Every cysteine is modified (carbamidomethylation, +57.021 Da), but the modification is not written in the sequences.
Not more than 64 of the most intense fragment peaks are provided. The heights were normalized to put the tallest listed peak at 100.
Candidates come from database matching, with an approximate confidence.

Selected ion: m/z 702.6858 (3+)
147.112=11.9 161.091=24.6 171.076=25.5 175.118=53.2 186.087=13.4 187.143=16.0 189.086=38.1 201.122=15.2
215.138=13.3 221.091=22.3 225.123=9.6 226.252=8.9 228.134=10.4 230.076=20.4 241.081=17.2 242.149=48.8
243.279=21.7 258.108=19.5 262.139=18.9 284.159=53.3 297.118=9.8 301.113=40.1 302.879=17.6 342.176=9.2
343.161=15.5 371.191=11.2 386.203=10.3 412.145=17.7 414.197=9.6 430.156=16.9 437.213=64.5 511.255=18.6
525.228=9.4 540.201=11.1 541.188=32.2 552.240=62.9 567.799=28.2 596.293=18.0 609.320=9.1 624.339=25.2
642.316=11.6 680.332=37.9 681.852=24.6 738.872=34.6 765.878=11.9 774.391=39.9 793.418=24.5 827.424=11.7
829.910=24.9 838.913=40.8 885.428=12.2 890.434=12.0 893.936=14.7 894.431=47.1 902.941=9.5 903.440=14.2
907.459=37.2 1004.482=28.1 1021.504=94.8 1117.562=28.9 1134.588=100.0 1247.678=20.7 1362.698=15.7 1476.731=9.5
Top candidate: STLQEANDILNNLKDFDR
Chance of being right: 99%
Molecular formula: C89H144N26O33; Precursor error: -1.6 ppm; Share of listed intensity explained: 82%; Backbone bonds with an ion: 15 of 17; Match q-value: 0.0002; From protein: Laminin subunit gamma-1 (Lamc1, P02468); Location: 1356-1373; Taxon: Mus musculus; Precursor neutral mass: 2105.036 Da; Residues whose order the peaks leave open: S1-T2, F16-D17
Fragment assignments:
161.091 → a(2)
171.076 → b(2)-18
175.118 → y(1)
186.087 → AN internal
187.143 → TL-28 internal
189.086 → b(2)
215.138 → TL internal
228.134 → LN internal
230.076 → ND internal
242.149 → LQ internal
258.108 → QE internal
284.159 → b(3)-18
301.113 → AND internal
342.176 → LNN internal
343.161 → NDI internal
371.191 → LQE internal
414.197 → ANDI internal
430.156 → EAND internal
437.213 → y(3)
511.255 → y(8)^2
552.240 → y(4)
567.799 → y(9)^2
624.339 → y(10)^2
680.332 → y(5)
681.852 → y(11)^2
738.872 → y(12)^2
765.878 → y(13)-17^2
774.391 → y(13)^2
793.418 → y(6)
829.910 → y(14)-18^2
838.913 → y(14)^2
890.434 → y(7)-17
893.936 → y(15)-18^2
894.431 → y(15)-17^2
902.941 → y(15)^2
903.440 → y(15)^2 iso1
907.459 → y(7)
1004.482 → y(8)-17
1021.504 → y(8)
1117.562 → y(9)-17
1134.588 → y(9)
1247.678 → y(10)
1362.698 → y(11)
1476.731 → y(12)

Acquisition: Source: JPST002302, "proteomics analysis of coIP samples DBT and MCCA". Species: Mus musculus. Sample conditions: genotype: wild type; treatment: anti-MCCA antibody pull-down. Digested with trypsin. Setup: Q Exactive, HCD.